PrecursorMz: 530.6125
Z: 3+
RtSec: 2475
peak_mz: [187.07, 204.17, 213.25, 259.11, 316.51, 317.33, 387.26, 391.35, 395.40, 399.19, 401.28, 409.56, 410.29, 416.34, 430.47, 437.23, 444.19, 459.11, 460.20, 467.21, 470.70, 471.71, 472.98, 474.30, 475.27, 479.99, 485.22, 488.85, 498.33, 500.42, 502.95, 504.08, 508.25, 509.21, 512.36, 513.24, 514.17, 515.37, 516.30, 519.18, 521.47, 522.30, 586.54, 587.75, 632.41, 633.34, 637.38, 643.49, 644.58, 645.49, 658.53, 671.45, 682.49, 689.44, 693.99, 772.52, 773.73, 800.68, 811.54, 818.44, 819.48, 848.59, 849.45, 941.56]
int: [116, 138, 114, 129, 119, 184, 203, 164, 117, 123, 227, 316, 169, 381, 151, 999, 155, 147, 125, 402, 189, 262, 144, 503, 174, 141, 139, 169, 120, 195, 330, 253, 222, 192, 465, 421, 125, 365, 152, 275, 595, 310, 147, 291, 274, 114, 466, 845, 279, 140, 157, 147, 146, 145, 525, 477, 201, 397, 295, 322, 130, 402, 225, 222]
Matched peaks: 204.17: y2+ +GK, 317.33: y3+ +I, 416.34: y4+ +V, 515.37: y5+ +V, 586.54: y6+ +A, 643.49: y7+ +G, 772.52: y8+ +E, 479.99: y10++ +GE, 632.41: b6+, 689.44: b7+ +G, 818.44: b8+ +E, 409.56: b8++, 474.30: b9++ +E, 502.95: b10++ +G, 587.75: b12++ +AV, 637.38: b13++ +V, 693.99: b14++ +I, 498.33: y5-NH3+, 941.56: y10-NH3+, 516.30: y5+ isotope, 633.34: b6+ isotope, 644.58: y7+ isotope, 819.48: b8+ isotope
Call: M[Oxidation]IVSNAGEEGAVVIGK - near certain, 99%
Chemical formula: C67H116N18O24S; Monoisotopic mass: 1588.8131 Da; Intensity explained: 41%; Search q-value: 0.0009; Observed mass: 1588.816 Da; Order not shown by the fragments: M1-A6, G15-K16

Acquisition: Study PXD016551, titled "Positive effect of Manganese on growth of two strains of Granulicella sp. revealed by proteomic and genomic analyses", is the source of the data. Sample source (organism): Granulicella sp. Sample details: strain: WH15; genome: CP042596; material: cells (cytosolic protein extract); time: day 4 of growth; medium: PSYL5 medium. Enzyme used for proteolysis: trypsin. Recorded with CID fragmentation (instrument: LTQ Orbitrap Velos). Expect fragment mass errors of up to 0.5 m/z.